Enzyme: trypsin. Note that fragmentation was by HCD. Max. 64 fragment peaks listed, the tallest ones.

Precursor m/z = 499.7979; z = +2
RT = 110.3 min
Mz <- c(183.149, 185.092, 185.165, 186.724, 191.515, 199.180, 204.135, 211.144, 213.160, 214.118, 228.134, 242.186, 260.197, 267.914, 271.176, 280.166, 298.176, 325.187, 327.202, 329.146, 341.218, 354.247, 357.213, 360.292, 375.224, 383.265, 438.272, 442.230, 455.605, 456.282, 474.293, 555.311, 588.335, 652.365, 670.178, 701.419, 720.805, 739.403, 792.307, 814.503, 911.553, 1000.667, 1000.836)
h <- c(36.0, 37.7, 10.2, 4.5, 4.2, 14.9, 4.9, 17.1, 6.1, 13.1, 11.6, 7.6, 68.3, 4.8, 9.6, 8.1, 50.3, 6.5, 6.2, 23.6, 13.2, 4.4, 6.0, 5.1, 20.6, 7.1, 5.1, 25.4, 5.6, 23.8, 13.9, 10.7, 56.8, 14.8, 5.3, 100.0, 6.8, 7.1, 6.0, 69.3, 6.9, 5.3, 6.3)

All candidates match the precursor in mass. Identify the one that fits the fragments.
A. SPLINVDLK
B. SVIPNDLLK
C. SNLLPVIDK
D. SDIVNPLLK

A. Series b and y, matched ions: 11 for A, 4 for B, 4 for C and 4 for D.

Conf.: secure
Peak assignments: 260.197 y2+ | 375.224 y3+ | 474.293 y4+ | 588.335 y5+ | 701.419 y6+ | 814.503 y7+ | 911.553 y8+ | 456.282 y8++ | 185.092 b2+ | 298.176 b3+ | 739.403 b7+ | 242.186 y2-H2O+ | 357.213 y3-H2O+ | 280.166 b3-H2O+ | 183.149 internal-PL-CO | 211.144 internal-PL | 214.118 internal-NV | 228.134 internal-IN | 327.202 internal-INV | 329.146 internal-NVD | 341.218 internal-LIN | 438.272 internal-PLIN | 442.230 internal-INVD | 652.365 internal-PLINVD